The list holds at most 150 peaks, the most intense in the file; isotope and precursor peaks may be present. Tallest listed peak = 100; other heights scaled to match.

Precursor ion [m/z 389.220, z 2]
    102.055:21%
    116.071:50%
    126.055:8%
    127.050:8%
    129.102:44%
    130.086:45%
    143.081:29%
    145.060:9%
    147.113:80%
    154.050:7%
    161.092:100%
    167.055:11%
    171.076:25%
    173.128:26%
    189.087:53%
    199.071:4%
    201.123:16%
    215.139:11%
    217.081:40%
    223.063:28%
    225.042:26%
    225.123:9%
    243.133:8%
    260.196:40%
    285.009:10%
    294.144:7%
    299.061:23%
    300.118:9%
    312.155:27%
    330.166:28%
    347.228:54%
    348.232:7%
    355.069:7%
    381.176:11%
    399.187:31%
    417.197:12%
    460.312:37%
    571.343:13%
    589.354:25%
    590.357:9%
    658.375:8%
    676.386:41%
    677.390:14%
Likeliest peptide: TSELSIK (99%)
Elemental formula: C33H60N8O13
Matched intensity: 75%
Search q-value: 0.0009
Assigned peaks: 161.09: a2, 147.11: y1, 347.23: y3, 189.09: b2, 130.09: y1-NH3, 129.10: y1-H2O, 676.39: y6, 260.20: y2, 217.08: int. SE, 460.31: y4, 330.17: int. SEL, 312.16: int. SEL-H2O, 173.13: int. LS-CO, 589.35: y5, 171.08: b2-H2O, 102.06: immonium E, 201.12: int. LS, 677.39: y6 isotope, 571.34: y5-H2O, 417.20: int. SELS, 215.14: int. EL-CO, 300.12: b3-H2O, 590.36: y5 isotope, 225.12: int. EL-H2O, 658.38: y6-H2O, 243.13: int. EL, 348.23: y3 isotope, 199.07: int. SE-H2O

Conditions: Source organism: Rattus norvegicus. Experimental condition: method: nanoLC-MS/MS, data-dependent acquisition, label-free. Enzyme used for proteolysis: trypsin.